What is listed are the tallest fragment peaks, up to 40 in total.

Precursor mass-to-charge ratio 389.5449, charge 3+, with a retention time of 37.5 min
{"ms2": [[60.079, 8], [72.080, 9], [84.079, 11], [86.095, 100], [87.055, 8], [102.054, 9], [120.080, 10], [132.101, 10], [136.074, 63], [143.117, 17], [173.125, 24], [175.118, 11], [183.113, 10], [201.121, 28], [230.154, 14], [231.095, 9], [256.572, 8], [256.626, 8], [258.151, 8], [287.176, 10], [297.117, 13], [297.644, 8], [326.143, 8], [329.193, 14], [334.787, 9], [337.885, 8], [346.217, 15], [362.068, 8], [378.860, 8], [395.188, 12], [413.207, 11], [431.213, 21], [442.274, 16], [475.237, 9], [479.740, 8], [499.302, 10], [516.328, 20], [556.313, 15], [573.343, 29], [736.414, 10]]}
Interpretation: LSTEYGGLK(carb)R
Estimated probability: 90%
Molecular formula: C50H83N15O17; Theoretical neutral mass: 1165.6091 Da; Mass error: +3.2 ppm; Explained intensity: 71%; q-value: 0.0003; Source protein: Small ribosomal subunit protein eS19 (rps19R, I3R5X7); Precursor neutral mass: 1165.613 Da; Residues the ladder does not order: L1-S2, T3-E4
Peak identities: 175.118 y1 | 346.217 y2 | 230.154 y3++ | 516.328 y4 | 573.343 y5 | 287.176 y5++ | 736.414 y6 | 201.121 b2 | 431.213 b4 | 329.193 y2-NH3 | 442.274 y3-NH3 | 499.302 y4-NH3 | 556.313 y5-NH3 | 475.237 y8-NH3++ | 183.113 b2-H2O | 413.207 b4-H2O | 173.125 a2 | 231.095 int(TE) | 86.095 immonium L/I | 102.054 immonium E | 136.074 immonium Y

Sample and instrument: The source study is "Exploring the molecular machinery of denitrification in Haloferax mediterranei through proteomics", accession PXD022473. The sample originates from Haloferax mediterranei ATCC 33500. Membrane pellet solubilised with Triton X-100, enriched by DEAE-Sepharose then Q-Sepharose; TCA precipitation, reduction, alkylation, trypsin in-solution digestion, C18 desalting; Agilent 1290 LC with AdvanceBio peptide mapping column, 6550 QTOF, positive ESI, Auto MS/MS top 20. Sample conditions: strain: R-4 (ATCC 33500); material: membrane fraction (detergent micelles); genotype: wild type; treatment: anaerobic with 50 mM nitrate (denitrifying); time: 6 days anaerobic incubation; medium: 20% salt water with 0.5% yeast extract; extract: Triton X-100 solubilised membrane proteins; method: reversed-phase peptide LC, positive ESI QTOF, Auto MS/MS. Proteins were digested with trypsin. Peptide fragmentation: CID.